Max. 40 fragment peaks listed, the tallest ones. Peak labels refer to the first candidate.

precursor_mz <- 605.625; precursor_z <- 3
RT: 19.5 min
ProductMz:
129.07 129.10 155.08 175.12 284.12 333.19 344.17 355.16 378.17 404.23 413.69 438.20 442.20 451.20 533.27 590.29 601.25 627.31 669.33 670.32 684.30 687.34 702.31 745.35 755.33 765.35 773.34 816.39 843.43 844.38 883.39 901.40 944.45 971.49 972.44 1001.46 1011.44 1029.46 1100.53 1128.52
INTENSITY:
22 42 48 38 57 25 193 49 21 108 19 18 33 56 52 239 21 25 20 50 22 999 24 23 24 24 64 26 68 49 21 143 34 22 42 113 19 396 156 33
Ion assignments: {"y1 +R": 175.12, "y3 +TG": 333.19, "y4 +A": 404.23, "y5 +E": 533.27, "y6 +G": 590.29, "y7 +P": 687.34, "y7(2+)": 344.17, "y9 +GV": 843.43, "y11 +GA": 971.49, "b5": 601.25, "b6 +T": 702.31, "b7 +A": 773.34, "b8 +A": 844.38, "b9 +G": 901.40, "b9(2+)": 451.20, "b10 +A": 972.44, "b11 +G": 1029.46, "b12 +V": 1128.52, "y7-18": 669.33, "y7-17": 670.32, "b6-18": 684.30, "b7-18": 755.33, "b7-18(2+)": 378.17, "b8-18(2+)": 413.69, "b9-18": 883.39, "b9-18(2+)": 442.20, "b11-18": 1011.44, "a7": 745.35, "a8": 816.39, "a10": 944.45, "a11": 1001.46, "a12": 1100.53, "internal AG": 129.07, "internal PG": 155.08, "internal PGE": 284.12, "internal PGEA": 355.16}
Sequence: EERGETAAGAGVPGEATGR
Assignment confidence: 99%
Also possible: none close
Modified residues: none
Matched intensity: 97%
Backbone bonds with an ion: 13 of 18
Order taken from the database: E1-E5, T17-G18

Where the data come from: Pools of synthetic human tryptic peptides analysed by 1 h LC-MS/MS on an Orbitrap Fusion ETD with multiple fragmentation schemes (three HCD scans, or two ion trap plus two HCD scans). Experimental condition: run type: standard. Fragmentation: HCD. Origin: chemical peptide synthesis.